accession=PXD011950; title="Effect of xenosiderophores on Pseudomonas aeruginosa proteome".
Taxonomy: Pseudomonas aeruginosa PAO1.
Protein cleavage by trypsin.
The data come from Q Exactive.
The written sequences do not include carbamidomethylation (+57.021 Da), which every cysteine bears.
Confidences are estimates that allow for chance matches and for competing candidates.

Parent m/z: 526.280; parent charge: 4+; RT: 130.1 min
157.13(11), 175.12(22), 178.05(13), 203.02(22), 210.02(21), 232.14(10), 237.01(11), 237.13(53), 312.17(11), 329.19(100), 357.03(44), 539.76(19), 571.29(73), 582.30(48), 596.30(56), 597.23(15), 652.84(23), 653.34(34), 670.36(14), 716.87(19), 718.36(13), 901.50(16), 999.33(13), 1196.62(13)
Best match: VHNMDPLRDLLQVNQPGR
ID confidence: very strong
Mods: none
Chemical formula: C89H148N30O27S
Intensity explained: 67%
Bonds covered: 10 of 17
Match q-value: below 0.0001
Organism: Pseudomonas aeruginosa
Peak identities: y(1) = 175.12; y(2) = 232.14; y(3) = 329.19; y(5) = 571.29; y(6) = 670.36; b(2) = 237.13; b(5) = 597.23; b(9)^2+ = 539.76; b(10)^2+ = 596.30; b(11)^2+ = 652.84; b(12)^2+ = 716.87; y(3)-17 = 312.17; y(6)-17 = 653.34